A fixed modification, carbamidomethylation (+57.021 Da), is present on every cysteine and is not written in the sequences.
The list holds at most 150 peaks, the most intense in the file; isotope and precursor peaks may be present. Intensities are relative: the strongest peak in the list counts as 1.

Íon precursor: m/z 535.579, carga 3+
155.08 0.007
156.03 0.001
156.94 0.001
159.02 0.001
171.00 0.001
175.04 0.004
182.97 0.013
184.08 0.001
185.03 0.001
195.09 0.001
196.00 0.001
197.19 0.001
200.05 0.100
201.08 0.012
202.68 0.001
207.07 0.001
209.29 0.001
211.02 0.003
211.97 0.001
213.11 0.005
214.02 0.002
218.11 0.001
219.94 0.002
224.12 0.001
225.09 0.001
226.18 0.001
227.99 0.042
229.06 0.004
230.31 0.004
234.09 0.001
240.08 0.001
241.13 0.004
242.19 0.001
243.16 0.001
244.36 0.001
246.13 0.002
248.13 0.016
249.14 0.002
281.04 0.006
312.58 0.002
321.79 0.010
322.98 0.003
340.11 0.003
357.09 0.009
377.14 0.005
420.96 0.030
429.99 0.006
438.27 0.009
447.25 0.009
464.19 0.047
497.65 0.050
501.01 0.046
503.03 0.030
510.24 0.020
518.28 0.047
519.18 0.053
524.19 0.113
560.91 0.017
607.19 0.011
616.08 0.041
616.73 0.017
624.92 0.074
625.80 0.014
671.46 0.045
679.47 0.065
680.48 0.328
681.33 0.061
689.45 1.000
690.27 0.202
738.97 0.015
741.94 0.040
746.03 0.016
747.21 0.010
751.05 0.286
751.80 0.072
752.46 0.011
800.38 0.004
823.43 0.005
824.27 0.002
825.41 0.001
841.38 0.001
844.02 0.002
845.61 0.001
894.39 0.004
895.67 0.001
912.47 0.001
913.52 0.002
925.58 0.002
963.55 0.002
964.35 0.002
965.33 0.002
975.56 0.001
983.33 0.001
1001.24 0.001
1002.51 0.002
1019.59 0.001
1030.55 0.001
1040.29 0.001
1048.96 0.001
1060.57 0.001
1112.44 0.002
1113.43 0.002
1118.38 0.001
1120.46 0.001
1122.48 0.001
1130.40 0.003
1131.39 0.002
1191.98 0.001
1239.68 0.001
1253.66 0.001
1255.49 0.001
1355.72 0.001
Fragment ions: 689.45 is y11++; 680.48 is y11-H2O++; 200.05 is a2; 624.92 is y10++; 679.47 is b11++; 497.65 is y12+++; 227.99 is b2; 420.96 is y7-H2O++
Peptide candidates:
#1 NIEQM[Oxidation]DTDHKETK: 0.99
Modified residues: oxidation on M5
Monoisotopic mass: 1603.7148 Da
Cleavages seen: 4 of 12
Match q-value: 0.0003
Order taken from the database: Q4-E11, T12-K13

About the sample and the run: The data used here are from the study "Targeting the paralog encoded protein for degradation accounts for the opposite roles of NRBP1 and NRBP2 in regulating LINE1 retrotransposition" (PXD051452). Species sampled: Homo sapiens. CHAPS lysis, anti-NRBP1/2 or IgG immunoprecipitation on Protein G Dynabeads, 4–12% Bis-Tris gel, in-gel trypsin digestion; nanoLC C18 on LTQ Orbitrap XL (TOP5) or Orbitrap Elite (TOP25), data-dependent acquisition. Sample conditions: strain: MCF-7; material: cells; extract: immunoprecipitate, in-gel trypsin digest. The peptides come from proteins digested with trypsin. Fragments were measured at unit resolution, so match them within 0.5 m/z.